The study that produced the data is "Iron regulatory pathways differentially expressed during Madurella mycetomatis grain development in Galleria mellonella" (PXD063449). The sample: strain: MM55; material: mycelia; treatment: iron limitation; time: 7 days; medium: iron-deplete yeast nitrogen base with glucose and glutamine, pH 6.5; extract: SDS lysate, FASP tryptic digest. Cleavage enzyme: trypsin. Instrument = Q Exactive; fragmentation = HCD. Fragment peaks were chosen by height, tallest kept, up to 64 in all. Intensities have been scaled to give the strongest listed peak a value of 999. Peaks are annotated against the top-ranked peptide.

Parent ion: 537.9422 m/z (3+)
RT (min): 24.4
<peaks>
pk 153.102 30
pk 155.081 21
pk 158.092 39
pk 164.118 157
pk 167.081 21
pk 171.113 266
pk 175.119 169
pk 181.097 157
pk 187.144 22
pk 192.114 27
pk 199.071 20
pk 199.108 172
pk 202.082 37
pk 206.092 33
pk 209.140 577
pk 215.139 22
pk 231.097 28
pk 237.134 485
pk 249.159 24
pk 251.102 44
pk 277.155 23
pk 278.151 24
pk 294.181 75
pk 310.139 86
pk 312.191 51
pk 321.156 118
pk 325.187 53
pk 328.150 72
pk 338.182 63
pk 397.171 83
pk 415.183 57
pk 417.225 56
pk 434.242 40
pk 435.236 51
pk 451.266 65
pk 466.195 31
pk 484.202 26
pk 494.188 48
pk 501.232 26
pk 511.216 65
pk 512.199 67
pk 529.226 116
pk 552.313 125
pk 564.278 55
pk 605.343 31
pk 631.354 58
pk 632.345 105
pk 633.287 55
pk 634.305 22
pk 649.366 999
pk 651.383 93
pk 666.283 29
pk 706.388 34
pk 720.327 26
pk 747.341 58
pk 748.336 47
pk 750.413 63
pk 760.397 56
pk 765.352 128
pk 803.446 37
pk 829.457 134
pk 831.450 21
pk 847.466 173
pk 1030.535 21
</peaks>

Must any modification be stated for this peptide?
Nope.

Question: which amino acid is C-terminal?
Arginine, R.

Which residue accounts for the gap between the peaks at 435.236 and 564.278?
That is a gap of 129.042, so it matches glutamate (E) (residue mass 129.043).

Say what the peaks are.
mz,ion
175.119,y1
338.182,y2
451.266,y3
552.313,y4
649.366,y5
325.187,y5^2
750.413,y6
847.466,y7
237.134,b2
435.236,b4
564.278,b5
765.352,b7
158.092,y1-17
321.156,y2-17
434.242,y3-17
631.354,y5-18
632.345,y5-17
829.457,y7-18
1030.535,y9-18
417.225,b4-18
747.341,b7-18
209.140,a2
171.113,internal PT-28
181.097,internal PT-18
187.144,internal TL-28
199.108,internal PT
202.082,internal SN
215.139,internal TL
231.097,internal TE
249.159,internal LY-28
277.155,internal LY
294.181,internal PTL-18
310.139,internal PTE-18
312.191,internal PTL
328.150,internal PTE
415.183,internal PTES
529.226,internal PTESN

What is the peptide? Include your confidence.
HVPTESNPTPTLYR
Probability: 0.99
Competing matches: n/a

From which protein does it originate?
60S ribosomal protein L20 (MMYC01_200663, A0A175WJ80), residues 14 to 27.